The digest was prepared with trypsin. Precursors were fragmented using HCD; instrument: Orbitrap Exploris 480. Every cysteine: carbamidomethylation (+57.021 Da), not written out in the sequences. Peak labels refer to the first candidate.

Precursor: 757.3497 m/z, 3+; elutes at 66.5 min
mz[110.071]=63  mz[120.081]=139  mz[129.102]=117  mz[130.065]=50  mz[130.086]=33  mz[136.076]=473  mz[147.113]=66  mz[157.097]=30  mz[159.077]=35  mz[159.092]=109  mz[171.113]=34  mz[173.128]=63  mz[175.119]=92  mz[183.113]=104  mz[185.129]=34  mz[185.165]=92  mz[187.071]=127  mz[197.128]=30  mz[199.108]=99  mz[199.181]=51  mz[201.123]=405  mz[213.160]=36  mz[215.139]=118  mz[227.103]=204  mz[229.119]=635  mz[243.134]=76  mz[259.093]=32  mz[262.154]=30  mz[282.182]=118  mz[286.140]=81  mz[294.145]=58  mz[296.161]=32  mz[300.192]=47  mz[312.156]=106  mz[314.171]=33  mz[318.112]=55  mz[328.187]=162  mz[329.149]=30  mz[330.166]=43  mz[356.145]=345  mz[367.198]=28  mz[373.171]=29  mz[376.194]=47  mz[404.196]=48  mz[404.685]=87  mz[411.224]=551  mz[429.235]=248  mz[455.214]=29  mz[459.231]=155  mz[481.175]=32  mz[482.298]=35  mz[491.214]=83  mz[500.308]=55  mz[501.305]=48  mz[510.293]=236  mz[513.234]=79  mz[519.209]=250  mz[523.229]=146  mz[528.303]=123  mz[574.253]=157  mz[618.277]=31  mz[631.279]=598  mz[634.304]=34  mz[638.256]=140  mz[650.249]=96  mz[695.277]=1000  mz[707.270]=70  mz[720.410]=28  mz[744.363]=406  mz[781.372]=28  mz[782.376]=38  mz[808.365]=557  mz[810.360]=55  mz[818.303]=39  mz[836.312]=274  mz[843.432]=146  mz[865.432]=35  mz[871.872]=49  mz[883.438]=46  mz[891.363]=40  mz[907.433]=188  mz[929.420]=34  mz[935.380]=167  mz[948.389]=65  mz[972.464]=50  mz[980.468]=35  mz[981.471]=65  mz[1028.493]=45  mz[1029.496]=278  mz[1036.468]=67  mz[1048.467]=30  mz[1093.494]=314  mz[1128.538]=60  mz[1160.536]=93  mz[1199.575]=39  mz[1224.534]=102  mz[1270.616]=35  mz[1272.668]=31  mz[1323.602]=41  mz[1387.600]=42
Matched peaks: [(136.076, "imm(Y)"), (159.077, "internal GE-CO"), (171.113, "internal IG"), (175.119, "y1"), (185.165, "internal VI-CO"), (187.071, "internal GE"), (197.128, "internal VP"), (199.108, "internal PE-CO"), (201.123, "a2"), (213.160, "internal VI"), (227.103, "internal PE"), (229.119, "b2"), (259.093, "internal EE"), (262.154, "y2"), (286.140, "internal GEV"), (300.192, "a3"), (312.156, "internal EVT-H2O"), (318.112, "internal MGE"), (328.187, "b3"), (330.166, "internal EVT"), (356.145, "internal PEE"), (376.194, "y3"), (404.685, "y7++"), (411.224, "b4-H2O"), (429.235, "b4"), (455.214, "internal VPEE"), (459.231, "y4-CH4SO"), (481.175, "internal EYMG"), (500.308, "a5"), (510.293, "b5-H2O"), (519.209, "internal PEEY"), (523.229, "y4"), (528.303, "b5"), (631.279, "y6-CH4SO"), (638.256, "y5"), (650.249, "internal PEEYM"), (695.277, "y6"), (707.270, "internal PEEYMG"), (744.363, "y7-CH4SO"), (808.365, "y7"), (843.432, "y8-CH4SO"), (865.432, "b8-H2O"), (871.872, "y15++"), (883.438, "b8"), (907.433, "y8"), (1028.493, "b9-H2O"), (1029.496, "y10-CH4SO"), (1036.468, "y9"), (1093.494, "y10"), (1160.536, "y11-CH4SO"), (1224.534, "y11"), (1323.602, "y12-CH4SO"), (1387.600, "y12")]
Call: VEVTVPEEYMGEVIGDM[+15.9949]NSR
Chance of being right: 0.99
Modifications: oxidation on M17
Molecular formula: C95H152N24O36S2
Theoretical neutral mass: 2269.0242 Da
Error: +1.3 ppm
Matched intensity: 76%
Bonds covered: 16 of 19
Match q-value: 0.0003
Neutral mass: 2269.027 Da
Residues the ladder does not order: V1-E2, P6-E8
Probably co-isolated: ELAAFAQFGSDLDK (2+, m/z 756.37): y1 147.113, b2 243.134, b3 314.171, y6 634.304, y7 781.372, y9 980.468